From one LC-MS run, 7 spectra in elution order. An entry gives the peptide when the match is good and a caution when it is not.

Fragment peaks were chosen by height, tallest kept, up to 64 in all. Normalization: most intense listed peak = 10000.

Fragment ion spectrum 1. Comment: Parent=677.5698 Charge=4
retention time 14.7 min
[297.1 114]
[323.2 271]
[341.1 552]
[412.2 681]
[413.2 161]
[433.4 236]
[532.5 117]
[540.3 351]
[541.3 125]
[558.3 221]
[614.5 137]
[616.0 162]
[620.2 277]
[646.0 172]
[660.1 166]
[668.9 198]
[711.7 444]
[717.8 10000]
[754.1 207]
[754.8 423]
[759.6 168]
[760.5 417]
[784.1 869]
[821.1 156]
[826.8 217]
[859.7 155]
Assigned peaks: 717.8 [y18(3+)]; 784.1 [y20(3+)]; 412.2 [b4-H2O]; 341.1 [b3-H2O]; 540.3 [b5-H2O]; 433.4 [y2]; 558.3 [b5]; 413.2 [b4-H2O 13C]; 541.3 [b5-H2O 13C]
First choice: ETQAQPPDGDHSPGNHEQSYVGK[+229.1629] - 90%
Formula: C111[13C]4H172N33[15N]O42; Monoisotopic mass: 2706.2473 Da; Share of listed intensity explained: 78%; Protein's organism: Homo sapiens; Order taken from the database: E1-Q3, A4-Q5, P6-V21, G22-K23

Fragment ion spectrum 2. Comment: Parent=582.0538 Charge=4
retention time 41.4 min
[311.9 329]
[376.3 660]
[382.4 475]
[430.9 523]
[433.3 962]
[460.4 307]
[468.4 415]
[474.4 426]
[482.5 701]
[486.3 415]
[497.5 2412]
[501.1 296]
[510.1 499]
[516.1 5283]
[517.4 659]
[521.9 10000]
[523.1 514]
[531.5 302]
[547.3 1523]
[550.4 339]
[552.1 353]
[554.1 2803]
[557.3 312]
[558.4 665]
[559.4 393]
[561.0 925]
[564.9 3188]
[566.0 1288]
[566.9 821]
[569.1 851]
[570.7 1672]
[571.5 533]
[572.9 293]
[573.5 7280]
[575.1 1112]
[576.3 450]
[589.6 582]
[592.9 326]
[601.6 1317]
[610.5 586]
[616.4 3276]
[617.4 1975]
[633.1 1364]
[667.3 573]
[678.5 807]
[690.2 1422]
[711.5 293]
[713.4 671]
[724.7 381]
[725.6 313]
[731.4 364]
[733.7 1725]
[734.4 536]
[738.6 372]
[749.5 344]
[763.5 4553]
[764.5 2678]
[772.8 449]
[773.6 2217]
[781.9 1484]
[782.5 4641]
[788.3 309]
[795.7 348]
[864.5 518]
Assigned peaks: 521.9 [y15(3+)]; 763.5 [b5]; 616.4 [b4]; 554.1 [y10(2+)]; 764.5 [b5 13C]; 497.5 [y9(2+)]; 733.7 [y14(2+)]; 570.7 [y16(3+)]; 547.3 [y4-H2O]; 781.9 [y15(2+)]; 690.2 [y13(2+)]; 633.1 [y12(2+)]; 601.6 [b10-H2O(2+)]; 575.1 [b9(2+)]
First choice: [+229.1629]-AVTDFPSNSALGQAN[+0.9840]GHRPR - 90% / [+229.1629]-AVTDFPSNSALGQ[+0.9840]ANGHRPR - 5%
Formula: C96[13C]4H158N31[15N]O32; Monoisotopic mass: 2324.1824 Da; Share of listed intensity explained: 44%; Protein's organism: Homo sapiens; Order taken from the database: A1-D4, G12-R20

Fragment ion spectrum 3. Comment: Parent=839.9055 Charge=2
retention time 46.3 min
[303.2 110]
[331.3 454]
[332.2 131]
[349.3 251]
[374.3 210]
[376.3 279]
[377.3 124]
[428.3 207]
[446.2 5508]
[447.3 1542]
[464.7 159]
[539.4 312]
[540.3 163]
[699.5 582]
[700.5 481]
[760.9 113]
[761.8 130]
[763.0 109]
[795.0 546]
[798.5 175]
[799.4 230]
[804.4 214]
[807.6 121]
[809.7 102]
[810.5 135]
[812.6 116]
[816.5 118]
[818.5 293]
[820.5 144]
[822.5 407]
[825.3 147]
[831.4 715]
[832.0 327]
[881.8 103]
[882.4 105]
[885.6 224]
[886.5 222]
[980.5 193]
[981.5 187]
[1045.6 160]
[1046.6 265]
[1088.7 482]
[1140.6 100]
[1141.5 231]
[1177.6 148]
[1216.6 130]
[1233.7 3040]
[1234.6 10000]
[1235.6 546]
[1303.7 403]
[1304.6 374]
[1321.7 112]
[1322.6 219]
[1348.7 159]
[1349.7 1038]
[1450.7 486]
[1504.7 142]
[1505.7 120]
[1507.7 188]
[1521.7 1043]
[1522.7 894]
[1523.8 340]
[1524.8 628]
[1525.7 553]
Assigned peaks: 446.2 [b2]; 1233.7 [y8]; 447.3 [b2 13C]; 699.5 [y3]; 331.3 [b1]; 1303.7 [b9]; 1304.6 [b9 13C]; 539.4 [y2]; 376.3 [y1]; 885.6 [y5]; 428.3 [b2-H2O]; 980.5 [b7]; 798.5 [y4]; 1140.6 [b8]
First choice: [+229.1629]-TN[+0.9840]GMC[+57.0215]SVC[+57.0215]YK[+229.1629] - 98%
Formula: C64[13C]8H117N15[15N]2O22S3; Monoisotopic mass: 1677.7930 Da; Share of listed intensity explained: 36%; Order taken from the database: G3-C5

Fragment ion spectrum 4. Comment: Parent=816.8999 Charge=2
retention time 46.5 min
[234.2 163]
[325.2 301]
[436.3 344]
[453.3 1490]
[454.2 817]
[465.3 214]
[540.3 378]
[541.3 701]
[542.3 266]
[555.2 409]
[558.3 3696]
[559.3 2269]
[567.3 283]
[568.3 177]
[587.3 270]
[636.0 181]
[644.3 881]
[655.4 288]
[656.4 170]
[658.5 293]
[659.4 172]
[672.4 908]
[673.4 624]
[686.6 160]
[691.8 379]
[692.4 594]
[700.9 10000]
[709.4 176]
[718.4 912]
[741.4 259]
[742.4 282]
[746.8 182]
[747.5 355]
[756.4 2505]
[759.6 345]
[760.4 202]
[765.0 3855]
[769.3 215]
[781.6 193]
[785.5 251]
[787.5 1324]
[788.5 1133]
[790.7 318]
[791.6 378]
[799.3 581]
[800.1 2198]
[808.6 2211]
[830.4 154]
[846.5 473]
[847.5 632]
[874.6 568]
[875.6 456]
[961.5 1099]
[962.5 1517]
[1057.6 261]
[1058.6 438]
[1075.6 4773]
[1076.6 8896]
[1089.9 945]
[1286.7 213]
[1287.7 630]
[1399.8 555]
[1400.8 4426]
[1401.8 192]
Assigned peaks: 1075.6 [b8]; 558.3 [y5]; 787.5 [b5]; 961.5 [b7]; 672.4 [y6]; 541.3 [y5-NH3]; 874.6 [b6]; 1399.8 [b11]; 1058.6 [b8-NH3]; 540.3 [y5-H2O]; 658.5 [b4]; 655.4 [y6-NH3]; 742.4 [y7-NH3]; 587.3 [b3]; 542.3 [y5-NH3 13C]; 1057.6 [b8-H2O]; 741.4 [y7-H2O]; 769.3 [b5-H2O]; 1286.7 [b10]; 234.2 [y2]
First choice: [+229.1629]-LEDAESSNPNLQS - 99%
Formula: C64[13C]4H110N17[15N]O28; Monoisotopic mass: 1631.7841 Da; Share of listed intensity explained: 24%; Protein's organism: Homo sapiens; Order taken from the database: L1-D3, P9-N10, Q12-S13

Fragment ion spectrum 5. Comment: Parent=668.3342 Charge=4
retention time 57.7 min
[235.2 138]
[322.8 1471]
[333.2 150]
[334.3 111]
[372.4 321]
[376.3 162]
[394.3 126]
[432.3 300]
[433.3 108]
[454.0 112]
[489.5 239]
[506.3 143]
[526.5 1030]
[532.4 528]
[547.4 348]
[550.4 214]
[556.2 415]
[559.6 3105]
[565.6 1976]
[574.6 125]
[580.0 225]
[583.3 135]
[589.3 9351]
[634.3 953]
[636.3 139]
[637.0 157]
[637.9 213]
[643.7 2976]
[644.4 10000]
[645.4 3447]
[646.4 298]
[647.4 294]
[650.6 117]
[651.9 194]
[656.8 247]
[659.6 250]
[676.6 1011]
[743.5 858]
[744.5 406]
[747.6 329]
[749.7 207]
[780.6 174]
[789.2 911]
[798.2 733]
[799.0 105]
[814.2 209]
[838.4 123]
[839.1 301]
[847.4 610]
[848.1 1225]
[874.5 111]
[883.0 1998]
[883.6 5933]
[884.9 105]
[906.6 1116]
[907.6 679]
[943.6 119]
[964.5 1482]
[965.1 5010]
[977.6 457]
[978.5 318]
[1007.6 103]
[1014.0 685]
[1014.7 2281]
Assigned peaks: 644.4 [y6]; 589.3 [y11(2+) or b14(3+)]; 645.4 [y6 13C]; 643.7 [b15(3+)]; 883.0 [b14(2+)]; 565.6 [b13(3+)]; 964.5 [b15(2+)]; 322.8 [y6(2+)]; 906.6 [y8]; 676.6 [b16(3+)]; 789.2 [b12-H2O(2+)]; 743.5 [y7]; 1014.0 [b16(2+)]; 907.6 [y8 13C]; 847.4 [b13(2+)]; 977.6 [y9]; 744.5 [y7 13C]; 547.4 [y5]; 747.6 [b11(2+)]; 372.4 [y7(2+)]; 978.5 [y9 13C]; 489.5 [y9(2+)]
First choice: [+229.1629]-T[-18.0106]HIQDNHDGTYTVAYVPDVTGR - 40% / [+229.1629]-THIQD[-18.0106]NHDGTYTVAYVPDVTGR - 25% / [+229.1629]-THIQDNHD[-18.0106]GTYTVAYVPDVTGR - 10% / [+229.1629]-THIQDNHDGT[-18.0106]YTVAYVPDVTGR - 5%
Protein's organism: Homo sapiens

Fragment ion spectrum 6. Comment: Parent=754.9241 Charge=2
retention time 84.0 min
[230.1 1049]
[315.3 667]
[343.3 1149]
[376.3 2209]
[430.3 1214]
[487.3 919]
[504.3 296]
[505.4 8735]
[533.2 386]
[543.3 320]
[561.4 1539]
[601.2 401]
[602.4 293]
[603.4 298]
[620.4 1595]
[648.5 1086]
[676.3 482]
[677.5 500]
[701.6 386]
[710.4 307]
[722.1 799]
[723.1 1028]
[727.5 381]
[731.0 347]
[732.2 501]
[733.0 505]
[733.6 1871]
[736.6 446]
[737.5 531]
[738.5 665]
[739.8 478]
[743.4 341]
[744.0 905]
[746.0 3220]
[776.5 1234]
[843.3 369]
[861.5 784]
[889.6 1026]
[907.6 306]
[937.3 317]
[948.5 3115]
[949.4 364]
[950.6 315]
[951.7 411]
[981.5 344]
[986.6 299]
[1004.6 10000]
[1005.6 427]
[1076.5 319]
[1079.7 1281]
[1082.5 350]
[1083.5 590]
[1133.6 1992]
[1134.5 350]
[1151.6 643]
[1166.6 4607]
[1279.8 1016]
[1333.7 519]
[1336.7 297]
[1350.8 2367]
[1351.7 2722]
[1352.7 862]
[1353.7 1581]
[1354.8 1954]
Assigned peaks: 1004.6 [b7]; 505.4 [y2]; 1166.6 [y8]; 746.0 [parent-H2O(2+)]; 948.5 [y6]; 376.3 [y1]; 1133.6 [b8]; 733.6 [y4]; 620.4 [y3]; 561.4 [b3]; 1079.7 [y7]; 776.5 [b5]; 430.3 [b2]; 343.3 [b1]; 648.5 [b4]; 889.6 [b6]; 487.3 [y2-H2O]; 315.3 [a1]; 1005.6 [b7 13C]; 949.4 [y6 13C]; 1134.5 [b8 13C]; 543.3 [b3-H2O]; 986.6 [b7-H2O]; 603.4 [y3-NH3]
First choice: [+229.1629]-LSMSQLN[+0.9840]EK[+229.1629] - 99%
Formula: C59[13C]8H115N13[15N]2O21S; Monoisotopic mass: 1507.8322 Da; Share of listed intensity explained: 65%; Protein's organism: Homo sapiens; Order taken from the database: none

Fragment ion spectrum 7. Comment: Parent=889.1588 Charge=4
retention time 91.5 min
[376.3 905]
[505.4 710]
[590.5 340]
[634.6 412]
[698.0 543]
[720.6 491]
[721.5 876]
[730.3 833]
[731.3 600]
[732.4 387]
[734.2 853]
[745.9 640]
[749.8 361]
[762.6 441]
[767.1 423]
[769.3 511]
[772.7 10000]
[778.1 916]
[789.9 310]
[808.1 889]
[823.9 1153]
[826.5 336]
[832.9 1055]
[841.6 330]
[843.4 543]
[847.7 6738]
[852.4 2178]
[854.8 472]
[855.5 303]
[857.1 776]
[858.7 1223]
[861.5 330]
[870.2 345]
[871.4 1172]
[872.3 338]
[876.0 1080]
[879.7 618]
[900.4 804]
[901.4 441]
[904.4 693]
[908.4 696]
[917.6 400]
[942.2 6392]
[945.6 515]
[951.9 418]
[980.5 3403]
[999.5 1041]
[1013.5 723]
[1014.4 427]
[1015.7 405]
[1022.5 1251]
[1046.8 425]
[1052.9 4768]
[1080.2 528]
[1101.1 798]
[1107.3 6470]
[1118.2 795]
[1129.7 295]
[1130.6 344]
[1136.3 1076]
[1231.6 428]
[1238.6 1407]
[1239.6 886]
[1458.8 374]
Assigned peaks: 772.7 [b20(3+)]; 847.7 [b23(3+)]; 1107.3 [b30(3+)]; 942.2 [b26(3+)]; 1052.9 [b29(3+)]; 980.5 [b27(3+)]; 1238.6 [y12]; 823.9 [b22(3+)]; 1136.3 [b31(3+)]; 999.5 [b28(3+)]; 778.1 [b14(2+)]; 1239.6 [y12 13C]; 730.3 [y6]; 900.4 [y8]; 1013.5 [y9]; 843.4 [y7]; 945.6 [b8]; 901.4 [y8 13C]; 762.6 [y14(2+)]; 1014.4 [y9 13C]; 1015.7 [b18(2+)]; 590.5 [b10(2+)]
First choice: [+229.1629]-TVGGC[+57.0215]GALPHGASC[+57.0215]PYSQERPGAIGLDGC[+57.0215]YSE picked at isotope +1 - 95%
Formula: C146[13C]4H231N42[15N]O51S3; Monoisotopic mass: 3551.6071 Da; Share of listed intensity explained: 65%; Protein's organism: Homo sapiens; Order taken from the database: T1-L8, P9-H10, G11-C14, P15-Q18, E19-R20, P21-G22

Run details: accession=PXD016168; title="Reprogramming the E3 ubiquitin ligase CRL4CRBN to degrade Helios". Source organism: Homo sapiens. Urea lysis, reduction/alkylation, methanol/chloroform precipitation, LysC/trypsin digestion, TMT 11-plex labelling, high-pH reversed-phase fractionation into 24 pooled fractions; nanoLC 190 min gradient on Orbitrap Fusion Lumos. Sample conditions: run type: fraction series; strain: Jurkat; material: cells; health: T-cell acute lymphoblastic leukemia cell line; time: 4 hours; tmt channels: vehicle (DMSO) x3, ALV1 1 µM, ALV2 1 µM; fraction: 11. Digestion was done with trypsin. Fragment spectra were generated by CID and measured on Orbitrap Fusion Lumos. Fragment m/z values are accurate only to about 0.5.